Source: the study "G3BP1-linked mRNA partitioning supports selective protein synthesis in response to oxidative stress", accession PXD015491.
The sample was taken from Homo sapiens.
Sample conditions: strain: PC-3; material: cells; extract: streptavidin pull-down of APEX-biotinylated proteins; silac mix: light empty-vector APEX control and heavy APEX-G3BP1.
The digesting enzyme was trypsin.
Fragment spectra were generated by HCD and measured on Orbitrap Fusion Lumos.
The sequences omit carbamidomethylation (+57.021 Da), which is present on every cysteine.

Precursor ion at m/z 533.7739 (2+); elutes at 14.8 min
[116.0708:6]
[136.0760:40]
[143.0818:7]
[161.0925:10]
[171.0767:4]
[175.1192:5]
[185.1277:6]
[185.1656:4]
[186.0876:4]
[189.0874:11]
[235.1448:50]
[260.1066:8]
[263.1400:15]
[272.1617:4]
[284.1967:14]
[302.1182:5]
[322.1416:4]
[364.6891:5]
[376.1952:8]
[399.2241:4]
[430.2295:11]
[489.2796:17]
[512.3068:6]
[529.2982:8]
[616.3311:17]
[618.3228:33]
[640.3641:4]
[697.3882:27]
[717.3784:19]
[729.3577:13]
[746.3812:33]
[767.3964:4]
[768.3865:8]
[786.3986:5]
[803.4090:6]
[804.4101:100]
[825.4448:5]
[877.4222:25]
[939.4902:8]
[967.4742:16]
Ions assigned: 185.1277 y1 +R[Label:13C(6)15N(4)], 272.1617 y2 +S, 430.2295 y4 +TG, 529.2982 y5 +V, 616.3311 y6 +S, 717.3784 y7 +T, 804.4101 y8 +S, 967.4742 y9 +Y, 263.1400 b2 +VY, 786.3986 y8-H2O, 235.1448 a2, 161.0925 internal ST-CO, 171.0767 internal ST-H2O, 189.0874 internal ST, 136.0760 immonium Y
Peptide call: VYSTSVTGSR[Label:13C(6)15N(4)]
Match probability: 99%
Chemical formula: C38[13C]6H73N9[15N]4O17
Matched intensity: 54%
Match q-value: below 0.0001
Taxon: Homo sapiens